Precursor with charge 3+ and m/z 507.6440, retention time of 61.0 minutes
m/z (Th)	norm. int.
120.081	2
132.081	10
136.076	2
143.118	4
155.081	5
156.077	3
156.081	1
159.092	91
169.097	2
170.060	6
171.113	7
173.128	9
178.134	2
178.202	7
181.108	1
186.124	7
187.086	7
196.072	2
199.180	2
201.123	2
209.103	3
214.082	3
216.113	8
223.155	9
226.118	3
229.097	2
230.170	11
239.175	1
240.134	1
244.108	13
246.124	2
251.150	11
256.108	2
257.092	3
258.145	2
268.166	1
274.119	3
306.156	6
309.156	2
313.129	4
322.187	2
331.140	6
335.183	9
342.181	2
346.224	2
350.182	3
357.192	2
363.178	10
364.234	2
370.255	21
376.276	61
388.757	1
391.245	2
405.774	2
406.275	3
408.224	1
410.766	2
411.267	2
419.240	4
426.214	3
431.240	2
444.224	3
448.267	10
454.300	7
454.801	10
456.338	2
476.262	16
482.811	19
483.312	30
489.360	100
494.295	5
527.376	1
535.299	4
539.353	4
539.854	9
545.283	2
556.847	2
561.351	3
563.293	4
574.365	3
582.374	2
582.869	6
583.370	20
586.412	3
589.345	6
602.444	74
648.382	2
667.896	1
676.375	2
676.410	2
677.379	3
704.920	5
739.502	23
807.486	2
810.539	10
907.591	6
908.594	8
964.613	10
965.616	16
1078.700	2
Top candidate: LGWSIGPAHLIK[TMT6plex]
Estimated probability: 99%
Mods: a TMT 6/10/11-plex tag on K12 | Mass error: +1.6 ppm | Matched intensity: 68% | Backbone bonds with an ion: 10 of 11 | Source protein: Kynurenine--oxoglutarate transaminase 3 (Kyat3, Q71RI9) | Residues: 290-301
Assignments: y1 (376.276), y2 (489.360), y3 (602.444), y4 (739.502), y4++ (370.255), y5 (810.539), y5++ (405.774), y6 (907.591), y6++ (454.300), y7 (964.613), y7++ (482.811), y8++ (539.353), y9++ (582.869), b2 (171.113), b3 (357.192), b4 (444.224), b4-H2O (426.214), a2 (143.118), int. GP (155.081), int. PA (169.097), int. SI-CO (173.128), int. AH-CO (181.108), int. SI (201.123), int. AH (209.103), int. GW-CO (216.113), int. HL-CO (223.155), int. GPA (226.118), int. SIG-H2O (240.134), int. GW (244.108), int. WS-CO (246.124), int. HL (251.150), int. WS-H2O (256.108), int. SIG (258.145), int. IGP (268.166), int. WS (274.119), int. PAH (306.156), int. GWS-H2O (313.129), int. AHL (322.187), int. GWS (331.140), int. GPAH (363.178), int. HLI (364.234), int. PAHL (419.240), imm W (159.092), cleaved tag (230.170)

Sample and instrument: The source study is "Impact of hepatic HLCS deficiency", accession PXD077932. The sample was obtained from Mus musculus. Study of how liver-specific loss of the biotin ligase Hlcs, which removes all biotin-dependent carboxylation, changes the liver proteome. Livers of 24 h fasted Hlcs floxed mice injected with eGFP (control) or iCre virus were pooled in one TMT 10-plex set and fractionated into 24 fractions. Recorded for this sample: run type: fraction series; material: liver; genotype: Hlcs floxed; time: 24 h fasted; tmt mix: eGFP-injected control and iCre-injected Hlcs liver knockout; fraction: 11. The proteins had been digested by trypsin. Spectra were acquired by HCD fragmentation; the instrument was Orbitrap Fusion Lumos.